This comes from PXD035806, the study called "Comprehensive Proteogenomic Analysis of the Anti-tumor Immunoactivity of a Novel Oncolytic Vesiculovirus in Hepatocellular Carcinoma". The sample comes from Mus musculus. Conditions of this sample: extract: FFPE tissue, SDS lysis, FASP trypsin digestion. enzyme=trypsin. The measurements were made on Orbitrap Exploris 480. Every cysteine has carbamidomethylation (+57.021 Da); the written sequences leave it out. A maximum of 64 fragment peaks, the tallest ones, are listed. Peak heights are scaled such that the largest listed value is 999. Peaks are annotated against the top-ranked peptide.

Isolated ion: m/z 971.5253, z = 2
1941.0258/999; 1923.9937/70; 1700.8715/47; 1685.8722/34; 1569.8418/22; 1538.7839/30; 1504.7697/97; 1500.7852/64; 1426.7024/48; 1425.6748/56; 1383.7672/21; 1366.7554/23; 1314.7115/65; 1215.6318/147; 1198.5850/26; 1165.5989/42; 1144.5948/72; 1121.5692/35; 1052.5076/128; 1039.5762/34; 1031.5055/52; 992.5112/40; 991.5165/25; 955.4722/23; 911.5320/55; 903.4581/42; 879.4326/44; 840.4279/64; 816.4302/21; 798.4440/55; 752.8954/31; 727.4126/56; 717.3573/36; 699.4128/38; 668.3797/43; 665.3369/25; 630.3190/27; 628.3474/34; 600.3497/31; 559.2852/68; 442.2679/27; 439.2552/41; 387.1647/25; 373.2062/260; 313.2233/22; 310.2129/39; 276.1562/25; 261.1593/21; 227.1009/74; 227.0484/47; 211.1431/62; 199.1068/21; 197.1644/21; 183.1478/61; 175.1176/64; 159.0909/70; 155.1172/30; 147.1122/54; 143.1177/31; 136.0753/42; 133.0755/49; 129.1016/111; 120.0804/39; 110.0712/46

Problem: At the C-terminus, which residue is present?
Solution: Lysine, K.

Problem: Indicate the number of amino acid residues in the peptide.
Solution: Residues: 17.

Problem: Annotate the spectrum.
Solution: y1 (147.11); y2 (276.16); y3 (373.21); y4 (559.29); y5 (630.32); y6 (717.36); y7 (816.43); y8 (903.46); y9 (1031.51); y10 (1144.59); y11 (1215.63); y12 (1314.71); y13 (1500.79); y15 (1700.87); b3 (313.22); b4 (442.27); b5 (628.35); b6 (727.41); b7 (798.44); b8 (911.53); b9 (1039.58); b13 (1383.77); b14 (1569.84); y1-18 (129.10); b13-17 (1366.76); a5 (600.35); int. AEW (387.16); immonium W (159.09)

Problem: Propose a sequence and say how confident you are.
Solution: KLAEWVAIQSVSAWPEK
Match probability: 99%